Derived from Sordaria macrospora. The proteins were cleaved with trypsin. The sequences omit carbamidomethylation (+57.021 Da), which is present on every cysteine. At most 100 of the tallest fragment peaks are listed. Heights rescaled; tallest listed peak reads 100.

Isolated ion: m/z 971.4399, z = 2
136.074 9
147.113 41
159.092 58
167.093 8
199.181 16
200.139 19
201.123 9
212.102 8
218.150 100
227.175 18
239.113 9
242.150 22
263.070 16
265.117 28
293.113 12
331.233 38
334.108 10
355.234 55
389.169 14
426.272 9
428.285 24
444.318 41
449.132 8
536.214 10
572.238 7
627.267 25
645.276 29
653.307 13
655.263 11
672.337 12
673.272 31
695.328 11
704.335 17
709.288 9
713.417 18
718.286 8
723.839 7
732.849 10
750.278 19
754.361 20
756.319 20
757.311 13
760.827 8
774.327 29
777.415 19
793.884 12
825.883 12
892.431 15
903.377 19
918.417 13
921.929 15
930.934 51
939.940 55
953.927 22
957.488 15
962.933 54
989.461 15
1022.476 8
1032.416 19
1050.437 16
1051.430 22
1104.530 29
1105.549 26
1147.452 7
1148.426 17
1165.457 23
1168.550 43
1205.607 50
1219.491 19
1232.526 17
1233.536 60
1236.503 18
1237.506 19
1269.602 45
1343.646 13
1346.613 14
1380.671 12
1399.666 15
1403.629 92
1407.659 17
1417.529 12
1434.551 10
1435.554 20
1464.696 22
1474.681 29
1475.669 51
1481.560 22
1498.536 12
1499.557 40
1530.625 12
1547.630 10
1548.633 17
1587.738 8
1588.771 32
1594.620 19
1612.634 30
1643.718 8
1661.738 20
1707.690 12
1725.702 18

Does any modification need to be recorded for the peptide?
Yes, the peptide is modified: oxidation on M11.

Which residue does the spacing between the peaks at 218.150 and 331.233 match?
Gap: 113.083 | Match: leucine or isoleucine (L/I) | Residue mass: 113.084

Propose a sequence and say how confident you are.
EYWGHTFEDAM(ox)DLIAK
P(correct): 0.99
Runners-up: none

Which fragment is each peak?
y1 at 147.113, y2 at 218.150, y3 at 331.233, y4 at 444.318, y7 at 777.415, y10 at 1168.550, y11 at 1269.602, b2 at 293.113, b4 at 536.214, b5 at 673.272, b6 at 774.327, b8 at 1050.437, b9 at 1165.457, b10 at 1236.503, y2-H2O at 200.139, y2-NH3 at 201.123, y7-CH4SO at 713.417, y9-CH4SO at 957.488, y11-CH4SO at 1205.607, y12-NH3 2+ at 695.328, y13-NH3 2+ at 723.839, b5-H2O at 655.263, b7-H2O at 903.377, b8-H2O at 1032.416, b9-H2O at 1147.452, b12-CH4SO at 1434.551, a2 at 265.117, a5 at 645.276, precursor-NH3 2+ at 962.933, internal DAM(ox) at 334.108, internal DAM(ox)D at 449.132, immonium Y at 136.074, immonium W at 159.092, b10 13C at 1237.506
Further peaks fit a co-eluting peptide: LLQLAGIEDAYTSSSGSTK (2+), giving b2 at 227.175, b3 at 355.234, y7 at 653.307, y8 at 754.361, y12 at 1232.526